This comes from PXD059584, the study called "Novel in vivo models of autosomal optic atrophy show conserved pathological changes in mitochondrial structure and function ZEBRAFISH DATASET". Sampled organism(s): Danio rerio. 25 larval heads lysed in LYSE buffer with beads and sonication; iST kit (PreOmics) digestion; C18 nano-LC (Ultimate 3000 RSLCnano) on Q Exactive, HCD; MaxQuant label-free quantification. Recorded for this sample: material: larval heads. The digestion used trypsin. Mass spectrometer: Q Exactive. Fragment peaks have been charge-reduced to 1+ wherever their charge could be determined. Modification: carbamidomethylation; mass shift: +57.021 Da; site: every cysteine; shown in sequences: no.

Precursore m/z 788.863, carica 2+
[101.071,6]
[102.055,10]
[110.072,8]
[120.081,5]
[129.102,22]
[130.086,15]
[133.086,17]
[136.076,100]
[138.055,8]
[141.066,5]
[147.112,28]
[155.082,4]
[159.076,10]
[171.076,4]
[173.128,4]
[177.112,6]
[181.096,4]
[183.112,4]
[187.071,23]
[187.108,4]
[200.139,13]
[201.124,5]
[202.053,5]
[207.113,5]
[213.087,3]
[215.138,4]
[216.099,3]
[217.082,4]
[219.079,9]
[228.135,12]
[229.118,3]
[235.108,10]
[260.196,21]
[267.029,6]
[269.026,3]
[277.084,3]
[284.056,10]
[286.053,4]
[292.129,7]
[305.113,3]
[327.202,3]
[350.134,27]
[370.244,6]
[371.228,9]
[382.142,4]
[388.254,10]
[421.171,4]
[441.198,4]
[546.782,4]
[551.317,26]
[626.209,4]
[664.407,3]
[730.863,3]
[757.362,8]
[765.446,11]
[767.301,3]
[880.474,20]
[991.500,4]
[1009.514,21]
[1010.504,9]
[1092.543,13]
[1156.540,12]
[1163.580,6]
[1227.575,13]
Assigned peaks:
y1 +K: 147.112
y2 +L: 260.196
y3 +Q: 388.254
y4 +Y: 551.317
y5 +I: 664.407
y6 +T: 765.446
y7 +D: 880.474
y8 +E: 1009.514
y9 +M(ox): 1156.540
y10 +A: 1227.575
b2 +GE: 187.071
b3 +Y: 350.134
b4 +A: 421.171
y1-H2O: 129.102
y1-NH3: 130.086
y3-H2O: 370.244
y3-NH3: 371.228
y8-H2O: 991.500
a2: 159.076
int(YA-CO): 207.113
int(TI): 215.138
int(DT): 217.082
int(AM(ox)): 219.079
int(YA): 235.108
int(M(ox)E): 277.084
int(YQ): 292.129
int(YAM(ox)): 382.142
Q immonium: 101.071
E immonium: 102.055
Y immonium: 136.076
Likeliest peptide: GEYAM(ox)EDTIYQLK - firm
Modified residues: oxidation on M5 | Calculated mass: 1575.7127 Da | Explained intensity: 69% | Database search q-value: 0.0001 | Protein match: Ubiquitin thioesterase (otub1b, F6P1A9) | Location: 54-66